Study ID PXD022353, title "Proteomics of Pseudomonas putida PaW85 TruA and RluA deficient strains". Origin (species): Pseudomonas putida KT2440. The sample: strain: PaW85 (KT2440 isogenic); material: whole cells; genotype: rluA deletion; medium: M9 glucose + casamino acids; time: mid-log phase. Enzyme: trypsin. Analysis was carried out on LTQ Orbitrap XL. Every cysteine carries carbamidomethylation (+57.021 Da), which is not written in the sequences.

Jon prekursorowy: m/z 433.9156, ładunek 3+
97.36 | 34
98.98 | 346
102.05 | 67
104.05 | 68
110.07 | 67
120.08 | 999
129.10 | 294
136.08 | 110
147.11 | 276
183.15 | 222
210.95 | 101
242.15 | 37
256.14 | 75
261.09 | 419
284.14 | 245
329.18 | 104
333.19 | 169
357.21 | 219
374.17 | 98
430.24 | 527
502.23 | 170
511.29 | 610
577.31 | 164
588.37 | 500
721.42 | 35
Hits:
  MEIQPILNTIK, probability 0.99
Modifications: none
Molecular formula: C58H102N14O17S
Theoretical neutral mass: 1298.7268 Da
Precursor error: -1.4 ppm
Share of listed intensity explained: 34%
Backbone bonds with an ion: 5 of 10
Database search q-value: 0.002
Taxon: Pseudomonas putida
Observed mass: 1298.725 Da
Order not fixed by the main ion series: M1-E2, P5-I6, L7-I10
Fragment annotation: 102.05 -> Imm-E, 104.05 -> Imm-M, 129.10 -> y1-H2O, 147.11 -> y1, 261.09 -> b2, 329.18 -> int. LNT, 374.17 -> b3, 502.23 -> b4, 588.37 -> y5